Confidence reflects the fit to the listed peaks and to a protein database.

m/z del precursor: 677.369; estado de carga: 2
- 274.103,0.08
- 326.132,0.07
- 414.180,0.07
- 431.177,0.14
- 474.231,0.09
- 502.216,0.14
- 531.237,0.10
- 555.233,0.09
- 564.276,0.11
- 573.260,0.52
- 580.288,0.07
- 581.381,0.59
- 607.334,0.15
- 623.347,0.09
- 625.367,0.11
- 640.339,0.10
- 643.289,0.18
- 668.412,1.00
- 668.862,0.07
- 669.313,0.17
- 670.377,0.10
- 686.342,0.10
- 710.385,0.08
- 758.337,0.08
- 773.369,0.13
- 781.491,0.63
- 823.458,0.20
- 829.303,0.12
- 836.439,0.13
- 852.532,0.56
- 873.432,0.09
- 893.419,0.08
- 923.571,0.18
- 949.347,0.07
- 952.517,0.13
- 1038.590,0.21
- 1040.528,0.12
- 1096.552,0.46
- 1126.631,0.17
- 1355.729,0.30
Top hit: DLSDAALSPLVPR, 90%
Modified residues: none
Monoisotopic mass: 1352.7300 Da
Neutral mass: 1352.723 Da
Residues whose order the peaks leave open: D1-S3, P9-R13
Assigned peaks: 274.103 = internal SDA; 431.177 = b4; 502.216 = b5; 555.233 = b6-H2O; 573.260 = b6; 581.381 = y5; 668.412 = y6; 668.862 = p-NH3++; 686.342 = b7; 773.369 = b8; 781.491 = y7; 852.532 = y8; 923.571 = y9; 1038.590 = y10

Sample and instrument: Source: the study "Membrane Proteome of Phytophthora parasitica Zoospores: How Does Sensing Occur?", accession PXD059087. Sample: Phytophthora nicotianae. Sample details: material: zoospore flagella membrane fraction; time: zoospore stage; medium: V8 liquid medium, then 2% water agar for 7 days, zoospores released in water; extract: membrane-enriched (Mem-PER), SDS-PAGE gel band in-gel tryptic digest. Digestion of the proteins employed trypsin. Instrument = timsTOF Pro.